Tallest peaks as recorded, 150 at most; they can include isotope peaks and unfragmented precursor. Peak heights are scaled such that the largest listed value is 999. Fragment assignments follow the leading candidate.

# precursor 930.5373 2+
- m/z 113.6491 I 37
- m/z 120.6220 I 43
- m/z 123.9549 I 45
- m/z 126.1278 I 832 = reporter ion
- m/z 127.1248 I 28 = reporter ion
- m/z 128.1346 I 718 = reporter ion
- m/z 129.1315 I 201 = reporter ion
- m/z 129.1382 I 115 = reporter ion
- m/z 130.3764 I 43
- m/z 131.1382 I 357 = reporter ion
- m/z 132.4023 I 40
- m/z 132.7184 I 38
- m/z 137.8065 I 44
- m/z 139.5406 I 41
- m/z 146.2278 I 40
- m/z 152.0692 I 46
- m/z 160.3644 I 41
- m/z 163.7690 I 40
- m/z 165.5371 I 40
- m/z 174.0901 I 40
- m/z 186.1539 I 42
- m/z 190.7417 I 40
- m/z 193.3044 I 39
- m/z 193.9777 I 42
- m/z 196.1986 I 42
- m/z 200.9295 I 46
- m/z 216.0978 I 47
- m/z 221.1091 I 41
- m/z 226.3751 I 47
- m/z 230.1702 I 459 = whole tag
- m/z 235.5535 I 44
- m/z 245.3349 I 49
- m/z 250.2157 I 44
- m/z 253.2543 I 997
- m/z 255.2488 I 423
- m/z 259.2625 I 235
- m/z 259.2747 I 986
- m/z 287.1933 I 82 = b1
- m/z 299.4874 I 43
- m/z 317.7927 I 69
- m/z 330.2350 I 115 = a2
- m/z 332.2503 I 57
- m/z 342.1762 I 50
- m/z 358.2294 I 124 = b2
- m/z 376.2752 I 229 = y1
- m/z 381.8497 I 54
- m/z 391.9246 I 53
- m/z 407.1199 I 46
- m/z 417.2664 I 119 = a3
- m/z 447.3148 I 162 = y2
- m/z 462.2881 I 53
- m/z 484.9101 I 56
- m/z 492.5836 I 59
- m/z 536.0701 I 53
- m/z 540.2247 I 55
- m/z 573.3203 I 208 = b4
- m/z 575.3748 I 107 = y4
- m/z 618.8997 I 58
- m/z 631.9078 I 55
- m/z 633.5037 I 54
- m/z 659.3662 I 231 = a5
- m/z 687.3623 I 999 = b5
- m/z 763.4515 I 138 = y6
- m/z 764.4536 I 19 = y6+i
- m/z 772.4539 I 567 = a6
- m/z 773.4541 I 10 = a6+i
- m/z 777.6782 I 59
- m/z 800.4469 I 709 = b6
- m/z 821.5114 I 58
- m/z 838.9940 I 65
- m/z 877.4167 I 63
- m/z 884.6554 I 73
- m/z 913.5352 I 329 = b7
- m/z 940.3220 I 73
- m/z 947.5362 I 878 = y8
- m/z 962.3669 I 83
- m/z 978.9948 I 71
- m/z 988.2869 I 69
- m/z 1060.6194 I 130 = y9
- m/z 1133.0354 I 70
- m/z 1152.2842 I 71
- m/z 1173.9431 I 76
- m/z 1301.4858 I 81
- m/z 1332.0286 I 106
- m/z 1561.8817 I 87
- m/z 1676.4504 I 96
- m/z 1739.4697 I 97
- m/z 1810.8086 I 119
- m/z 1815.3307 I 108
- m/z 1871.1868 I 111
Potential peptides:
* [TMT6plex]-GASQNIIPSSTGAAK[TMT6plex] (confident)
Chemical formula: C74[13C]8H140N20[15N]2O26
Calculated monoisotopic mass: 1859.0518 Da
Mass error: +4.4 ppm
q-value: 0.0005
Residues the ladder does not order: S3-Q4, P8-S9, S10-T11, G12-A13

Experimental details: Organism: Mytilus galloprovincialis. Mediterranean mussels were challenged with waterborne Vibrio splendidus for 24 hours and hemolymph proteomes were compared with unchallenged controls. Hemocytes and serum were analysed separately, each as a TMT 10-plex of 5 control and 5 infected pools, fractionated into 8 high-pH fractions. Sample details: run type: fraction series; material: hemocytes; tmt mix: 5 control and 5 Vibrio splendidus infected pools; fraction: high pH fraction 6. The protein sample was treated with trypsin for digestion. Spectra from LTQ Orbitrap Elite.